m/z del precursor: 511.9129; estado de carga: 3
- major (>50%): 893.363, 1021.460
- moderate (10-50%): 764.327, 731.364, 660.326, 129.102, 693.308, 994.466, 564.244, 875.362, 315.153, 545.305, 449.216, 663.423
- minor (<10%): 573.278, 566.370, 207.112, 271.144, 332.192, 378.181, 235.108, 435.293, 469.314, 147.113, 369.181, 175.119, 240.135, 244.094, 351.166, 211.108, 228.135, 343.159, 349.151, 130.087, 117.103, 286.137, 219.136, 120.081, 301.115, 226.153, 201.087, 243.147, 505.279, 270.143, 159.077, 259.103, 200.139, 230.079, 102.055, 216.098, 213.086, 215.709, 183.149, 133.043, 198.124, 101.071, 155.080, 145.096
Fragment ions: y1 147.113, y3 378.181, y4 449.216, y5 564.244, y7 764.327, y8 893.363, y9 1021.460, b2 228.135, b3 343.159, y1-H2O 129.102, y1-NH3 130.087, y8-H2O 875.362, b2-NH3 211.108, a2 200.139, int. EA 201.087, int. QD-CO 216.098, int. QD 244.094, int. DAV 286.137, imm Q 101.071, imm E 102.055, imm C(cam) 133.043
Possible identities:
* VQDAVKEAEDAC[+57.0215]AK, 99%
Modified residues: carbamidomethylation on C12 | Formula: C62H104N18O25S | Monoisotopic mass: 1532.7141 Da | Precursor error: +1.8 ppm | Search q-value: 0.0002 | Precursor neutral mass: 1532.717 Da | Order not shown by the fragments: V1-Q2, A4-V5, A8-E9, C12-A13

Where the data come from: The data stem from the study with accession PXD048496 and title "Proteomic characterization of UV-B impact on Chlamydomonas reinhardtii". The sample originates from Chlamydomonas reinhardtii. Sample details: material: cells, membrane-enriched pellet; treatment: UV-B; time: 16 h; medium: High Salt Medium. Protease used: trypsin. The instrument used was Q Exactive HF.